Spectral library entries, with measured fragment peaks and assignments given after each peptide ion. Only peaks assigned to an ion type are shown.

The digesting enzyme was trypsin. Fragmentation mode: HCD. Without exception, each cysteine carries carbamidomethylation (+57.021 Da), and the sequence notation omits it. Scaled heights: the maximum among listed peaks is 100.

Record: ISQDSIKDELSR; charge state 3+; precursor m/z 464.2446
158.093	7	y1-NH3
173.129	27	a2
175.119	14	y1
183.113	13	b2-H2O
198.088	5	internal-SQ-H2O
201.123	20	b2
216.097	24	internal-SQ
244.094	7	internal-QD
262.149	7	y2
331.125	8	internal-SQD
374.204	11	y6²⁺
375.234	8	y3
430.743	6	y7²⁺
474.260	6	y8²⁺
504.279	19	y4
531.777	19	y9²⁺
586.798	8	y10-H2O²⁺
587.298	20	y10-NH3²⁺
595.812	12	y10²⁺
619.306	35	y5
630.322	13	y11-H2O²⁺
639.321	100	y11²⁺
747.398	51	y6
860.479	13	y7
947.519	15	y8
1062.542	32	y9
Confidence in the match: 99%

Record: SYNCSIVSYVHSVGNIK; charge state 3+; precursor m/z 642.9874
223.109	100	a2
251.103	17	b2
260.198	13	y2
543.297	43	y10-H2O²⁺
552.300	17	y10²⁺
601.830	9	y11²⁺
617.358	20	y6
658.378	9	y12²⁺
754.420	22	y7
853.492	12	y8
1103.589	23	y10
1202.657	22	y11
Confidence in the match: 99%